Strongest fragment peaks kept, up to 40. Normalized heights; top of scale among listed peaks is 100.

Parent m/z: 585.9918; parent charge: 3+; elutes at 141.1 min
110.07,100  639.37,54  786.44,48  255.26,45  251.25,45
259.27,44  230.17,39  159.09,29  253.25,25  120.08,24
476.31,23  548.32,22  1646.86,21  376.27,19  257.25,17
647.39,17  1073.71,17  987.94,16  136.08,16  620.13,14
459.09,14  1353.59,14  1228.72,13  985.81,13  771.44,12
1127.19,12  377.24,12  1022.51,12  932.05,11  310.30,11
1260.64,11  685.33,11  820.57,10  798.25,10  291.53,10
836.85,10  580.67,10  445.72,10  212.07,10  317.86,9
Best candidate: [TMT6plex]-FVYFHWVGDK[TMT6plex] - very high, 99%
Mods: a TMT 6/10/11-plex tag on the N-terminus and a TMT 6/10/11-plex tag on K10; Calculated monoisotopic mass: 1754.9550 Da; Precursor error: -0.8 ppm; Matched intensity: 47%; Cleavages seen: 7 of 9; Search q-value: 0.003; Taxon: Mytilus galloprovincialis; Stretches of unproven order: H5-W6, G8-D9
Identified fragments: 110.07 is Imm-H, 120.08 is Imm-F, 136.08 is Imm-Y, 159.09 is Imm-W, 230.17 is tag ion, 376.27 is y1+, 377.24 is b1+, 476.31 is b2+, 548.32 is y3+, 639.37 is b3+, 647.39 is y4+, 786.44 is b4+

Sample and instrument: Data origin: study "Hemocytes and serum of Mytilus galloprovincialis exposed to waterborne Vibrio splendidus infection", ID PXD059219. Sampled organism(s): Mytilus galloprovincialis. Hemolymph pools centrifuged into hemocytes and serum; urea/thiourea/CHAPS lysis, acetone precipitation, TCEP/IAA, trypsin digestion; TMT-10plex labelling (5 control, 5 infected), high-pH reversed-phase fractionation into 8 fractions; nanoLC-MS/MS on LTQ-Orbitrap Elite. Sample conditions: run type: fraction series; material: hemocytes; tmt mix: 5 control and 5 Vibrio splendidus infected pools; fraction: high pH fraction 8. The digest was prepared with trypsin. Instrument of acquisition: LTQ Orbitrap Elite.